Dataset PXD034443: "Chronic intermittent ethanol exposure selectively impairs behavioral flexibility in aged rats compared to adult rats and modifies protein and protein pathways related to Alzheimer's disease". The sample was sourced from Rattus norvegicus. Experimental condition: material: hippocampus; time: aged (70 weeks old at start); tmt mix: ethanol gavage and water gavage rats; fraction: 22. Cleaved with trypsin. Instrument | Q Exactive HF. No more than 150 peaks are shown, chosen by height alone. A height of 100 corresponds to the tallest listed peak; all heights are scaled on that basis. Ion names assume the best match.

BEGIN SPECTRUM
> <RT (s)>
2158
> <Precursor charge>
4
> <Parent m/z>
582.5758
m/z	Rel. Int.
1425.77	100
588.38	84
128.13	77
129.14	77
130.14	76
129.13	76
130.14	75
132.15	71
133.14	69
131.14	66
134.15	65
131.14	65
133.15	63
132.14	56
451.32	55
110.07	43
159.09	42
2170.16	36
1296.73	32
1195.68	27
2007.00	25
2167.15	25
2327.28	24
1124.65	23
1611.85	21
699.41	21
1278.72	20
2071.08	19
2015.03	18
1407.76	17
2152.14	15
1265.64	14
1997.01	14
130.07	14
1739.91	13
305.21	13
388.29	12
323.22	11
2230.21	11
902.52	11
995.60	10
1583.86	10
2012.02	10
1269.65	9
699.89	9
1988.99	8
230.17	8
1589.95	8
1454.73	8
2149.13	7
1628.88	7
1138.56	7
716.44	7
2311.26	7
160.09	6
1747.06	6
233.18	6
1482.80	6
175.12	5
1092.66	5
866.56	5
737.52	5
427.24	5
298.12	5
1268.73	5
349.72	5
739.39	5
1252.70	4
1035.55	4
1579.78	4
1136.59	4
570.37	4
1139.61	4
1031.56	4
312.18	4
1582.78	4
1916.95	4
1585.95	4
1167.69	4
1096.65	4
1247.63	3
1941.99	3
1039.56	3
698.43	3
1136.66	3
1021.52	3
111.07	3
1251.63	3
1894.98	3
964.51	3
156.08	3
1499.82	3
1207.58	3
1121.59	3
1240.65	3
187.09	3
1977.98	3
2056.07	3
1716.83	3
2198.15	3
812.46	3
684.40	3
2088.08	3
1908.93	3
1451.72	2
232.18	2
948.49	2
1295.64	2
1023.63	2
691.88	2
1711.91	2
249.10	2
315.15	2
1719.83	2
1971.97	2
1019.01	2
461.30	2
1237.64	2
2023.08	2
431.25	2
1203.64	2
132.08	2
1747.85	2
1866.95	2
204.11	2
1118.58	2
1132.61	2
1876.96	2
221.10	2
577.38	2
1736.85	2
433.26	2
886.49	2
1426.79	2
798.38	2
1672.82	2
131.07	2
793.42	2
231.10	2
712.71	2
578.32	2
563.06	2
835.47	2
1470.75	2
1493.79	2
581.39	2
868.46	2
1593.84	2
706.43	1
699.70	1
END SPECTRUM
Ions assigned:
451.32 → y1
588.38 → y2
716.44 → y3
902.52 → y4
1031.56 → y5
1132.61 → y6
1203.64 → y7
737.52 → b1
866.56 → b2
995.60 → b3
1124.65 → b4
1195.68 → b5
1296.73 → b6
1425.77 → b7
1611.85 → b8
1739.91 → b9
1876.96 → b10
570.37 → y2-H2O
698.43 → y3-H2O
699.41 → y3-NH3
1278.72 → b6-H2O
1407.76 → b7-H2O
1593.84 → b8-H2O
1096.65 → a4
1167.69 → a5
1268.73 → a6
1583.86 → a8
1711.91 → a9
578.32 → precursor-NH3++++
2327.28 → precursor
231.10 → internal TE
315.15 → internal WQ
110.07 → imm H
159.09 → imm W
305.21 → tag ion
128.13 → tag reporter
129.13 → tag reporter
129.14 → tag reporter
130.14 → tag reporter
130.14 → tag reporter
131.14 → tag reporter
131.14 → tag reporter
132.14 → tag reporter
132.15 → tag reporter
133.14 → tag reporter
133.15 → tag reporter
134.15 → tag reporter
111.07 → imm H 13C
160.09 → imm W 13C
1426.79 → b7 13C
Ranked matches:
1. [+304.2071]-K[+304.2071]EEEATEWQHK[+304.2071] (0.99)
Modified residues: a TMTpro tag on the N-terminus, a TMTpro tag on K1 and a TMTpro tag on K11
Chemical formula: C85[13C]21H166N20[15N]6O31
Monoisotopic mass: 2326.2739 Da
Precursor error: +0.1 ppm
Bond coverage: 10 of 10
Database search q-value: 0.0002
Protein: Radixin (Rdx, Q5PQK5)
Taxon: Rattus norvegicus
Observed mass: 2326.274 Da
Order not shown by the fragments: none